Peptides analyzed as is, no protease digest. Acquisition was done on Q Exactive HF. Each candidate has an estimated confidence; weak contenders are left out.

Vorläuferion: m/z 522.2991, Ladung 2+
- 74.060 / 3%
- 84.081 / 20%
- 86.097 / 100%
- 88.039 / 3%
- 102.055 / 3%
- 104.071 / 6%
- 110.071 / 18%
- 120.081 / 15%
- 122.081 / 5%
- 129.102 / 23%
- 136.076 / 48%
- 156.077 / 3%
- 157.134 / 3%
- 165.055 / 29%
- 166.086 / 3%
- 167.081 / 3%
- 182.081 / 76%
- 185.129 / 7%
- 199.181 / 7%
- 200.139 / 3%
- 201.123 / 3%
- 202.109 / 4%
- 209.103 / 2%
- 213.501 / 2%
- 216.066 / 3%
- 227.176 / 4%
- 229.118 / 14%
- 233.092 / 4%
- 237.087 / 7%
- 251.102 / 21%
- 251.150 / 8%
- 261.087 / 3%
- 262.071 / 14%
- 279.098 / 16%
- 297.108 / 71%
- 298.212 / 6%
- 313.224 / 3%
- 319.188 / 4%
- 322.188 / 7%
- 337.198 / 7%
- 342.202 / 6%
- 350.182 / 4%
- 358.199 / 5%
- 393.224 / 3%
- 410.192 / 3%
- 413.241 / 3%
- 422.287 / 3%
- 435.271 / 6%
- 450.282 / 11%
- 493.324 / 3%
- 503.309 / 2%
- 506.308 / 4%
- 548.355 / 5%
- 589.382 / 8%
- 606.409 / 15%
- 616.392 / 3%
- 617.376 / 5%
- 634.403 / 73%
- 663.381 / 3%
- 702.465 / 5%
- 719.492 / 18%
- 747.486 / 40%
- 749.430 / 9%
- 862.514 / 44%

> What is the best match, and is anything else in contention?
KAHLALIDY
Match probability: 99%

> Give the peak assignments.
84.081 -> imm. K-NH3; 86.097 -> imm. L/I; 88.039 -> imm. D; 110.071 -> imm. H; 136.076 -> imm. Y; 157.134 -> internal LA-CO; 182.081 -> y1; 185.129 -> internal LA; 199.181 -> internal LI-CO; 200.139 -> b2; 201.123 -> internal ID-CO; 209.103 -> internal AH; 227.176 -> internal LI; 229.118 -> internal ID; 251.150 -> internal HL; 279.098 -> y2-H2O; 297.108 -> y2; 298.212 -> internal LAL; 319.188 -> b3-H2O; 322.188 -> internal AHL; 337.198 -> b3; 342.202 -> internal LID; 393.224 -> internal AHLA; 410.192 -> y3; 413.241 -> internal ALID; 422.287 -> a4; 435.271 -> internal HLAL; 450.282 -> b4; 503.309 -> b5-H2O; 606.409 -> a6; 616.392 -> b6-H2O; 617.376 -> b6-NH3; 634.403 -> b6; 719.492 -> a7; 747.486 -> b7; 862.514 -> b8

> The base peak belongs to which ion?
The ion imm. L/I accounts for m/z 86.097: the immonium ion of leucine or isoleucine.

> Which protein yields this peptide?
Vam6/Vps39-like protein (VPS39, Q96JC1, Homo sapiens), residues 411 to 419.